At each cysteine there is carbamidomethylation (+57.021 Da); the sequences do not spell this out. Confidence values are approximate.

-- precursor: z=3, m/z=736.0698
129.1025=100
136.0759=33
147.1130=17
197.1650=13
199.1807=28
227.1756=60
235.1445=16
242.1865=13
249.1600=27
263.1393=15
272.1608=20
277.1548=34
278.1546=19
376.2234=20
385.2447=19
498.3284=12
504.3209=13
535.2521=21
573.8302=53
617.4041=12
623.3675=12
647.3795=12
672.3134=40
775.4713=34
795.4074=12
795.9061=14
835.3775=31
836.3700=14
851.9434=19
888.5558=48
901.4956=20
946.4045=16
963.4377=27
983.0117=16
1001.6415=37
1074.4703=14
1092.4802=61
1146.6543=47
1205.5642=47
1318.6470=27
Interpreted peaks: y1-H2O+ (129.1025) | y8+ (1092.4802) | int. LL (227.1756) | b8+ (888.5558) | y9+ (1205.5642) | y5+ (672.3134) | b9+ (1001.6415) | int. LY (277.1548) | b7+ (775.4713) | imm. Y (136.0759) | y6+ (835.3775) | int. LL-CO (199.1807) | y7+ (963.4377) | int. LY-CO (249.1600) | y10+ (1318.6470) | y4+ (535.2521) | int. LSA (272.1608) | int. LYV (376.2234) | int. LSAL (385.2447) | y2+ (278.1546) | y14++ (851.9434) | y1+ (147.1130) | y16++ (983.0117) | y7-NH3+ (946.4045) | int. YV-CO (235.1445) | int. YV (263.1393) | y8-H2O+ (1074.4703) | y13++ 13C (795.9061) | b2+ (242.1865) | b4+ (504.3209) | y13++ (795.4074) | b5+ (617.4041)
Best match: KLYVLSALLIEQYHEQMK - confident
Mods: none
Precursor mass error: +0.4 ppm
Bond coverage: 13 of 17
Protein match: WD repeat-containing protein 35 (WDR35, Q9P2L0)

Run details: The analysed material came from Homo sapiens. Protein cleavage by trypsin. MS2 fragmentation method: HCD.